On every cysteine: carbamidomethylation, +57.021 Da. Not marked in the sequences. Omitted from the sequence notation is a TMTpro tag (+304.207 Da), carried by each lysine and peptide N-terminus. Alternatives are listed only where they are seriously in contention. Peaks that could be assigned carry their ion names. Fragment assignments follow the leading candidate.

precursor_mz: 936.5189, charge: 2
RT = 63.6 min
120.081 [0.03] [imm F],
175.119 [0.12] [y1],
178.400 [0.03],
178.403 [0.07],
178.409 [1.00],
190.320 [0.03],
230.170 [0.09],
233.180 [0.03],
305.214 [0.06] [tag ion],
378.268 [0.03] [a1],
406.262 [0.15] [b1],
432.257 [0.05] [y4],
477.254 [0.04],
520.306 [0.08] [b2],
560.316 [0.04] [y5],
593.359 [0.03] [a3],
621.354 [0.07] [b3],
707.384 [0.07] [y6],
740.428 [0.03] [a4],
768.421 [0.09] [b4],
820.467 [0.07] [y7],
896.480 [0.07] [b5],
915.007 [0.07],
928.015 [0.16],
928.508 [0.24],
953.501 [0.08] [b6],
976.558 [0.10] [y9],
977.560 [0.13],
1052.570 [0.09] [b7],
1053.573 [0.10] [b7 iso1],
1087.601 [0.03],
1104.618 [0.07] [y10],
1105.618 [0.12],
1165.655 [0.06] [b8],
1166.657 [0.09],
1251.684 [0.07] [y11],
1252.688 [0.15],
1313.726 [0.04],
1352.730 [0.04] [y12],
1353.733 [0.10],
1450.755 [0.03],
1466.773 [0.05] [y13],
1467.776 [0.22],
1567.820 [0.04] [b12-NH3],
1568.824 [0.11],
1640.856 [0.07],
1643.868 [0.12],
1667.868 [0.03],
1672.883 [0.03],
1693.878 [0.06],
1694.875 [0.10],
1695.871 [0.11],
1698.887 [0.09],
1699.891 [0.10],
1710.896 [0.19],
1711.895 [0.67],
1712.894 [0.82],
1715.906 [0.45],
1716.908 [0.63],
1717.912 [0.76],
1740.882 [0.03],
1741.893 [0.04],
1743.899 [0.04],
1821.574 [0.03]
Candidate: TNTFQGVIFQGSIR (99%)
Modifications: only the fixed ones
Molecular formula: C78[13C]7H135N21[15N]2O24
Calculated mass: 1871.0226 Da
Precursor error: +0.4 ppm
Explained intensity: 19%
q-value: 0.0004
Protein match: Uncharacterized protein KIAA0930 (KIAA0930, Q6ICG6)
Location: 195-208
Protein's organism: Homo sapiens
Residues the ladder does not order: G11-I13

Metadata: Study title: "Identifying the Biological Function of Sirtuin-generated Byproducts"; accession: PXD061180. The material is from Homo sapiens. Conditions of this sample: strain: HCT116; material: cell lysate; extract: soluble fraction after 48-58 °C heat gradient; multiplexed treatments: water control, O-acetyl-ADP-ribose, ADP-ribose, nicotinamide, NAD, AMP (1 mM each). Digest: trypsin. Fragmentation: HCD; instrument: Orbitrap Fusion Lumos.